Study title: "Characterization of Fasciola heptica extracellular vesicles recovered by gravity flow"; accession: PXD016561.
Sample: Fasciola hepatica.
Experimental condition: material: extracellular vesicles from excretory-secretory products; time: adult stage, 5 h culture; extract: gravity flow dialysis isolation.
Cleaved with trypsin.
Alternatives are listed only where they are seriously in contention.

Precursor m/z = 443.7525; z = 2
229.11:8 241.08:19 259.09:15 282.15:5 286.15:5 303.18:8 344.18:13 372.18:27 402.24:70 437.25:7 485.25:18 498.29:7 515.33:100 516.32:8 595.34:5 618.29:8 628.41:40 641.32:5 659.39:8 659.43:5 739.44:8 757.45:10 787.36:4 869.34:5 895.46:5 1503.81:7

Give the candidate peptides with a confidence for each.
(ac)-SELIVQR
Confidence: 99%

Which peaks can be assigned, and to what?
m/z 515.33: y4
m/z 402.24: y3
m/z 628.41: y5
m/z 372.18: b3
m/z 241.08: b2-18
m/z 485.25: b4
m/z 259.09: b2
m/z 344.18: a3
m/z 757.45: y6
m/z 303.18: y2
m/z 739.44: y6-18
m/z 286.15: y2-17

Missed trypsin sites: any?
Count: 0.

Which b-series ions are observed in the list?
b2, b3 and b4.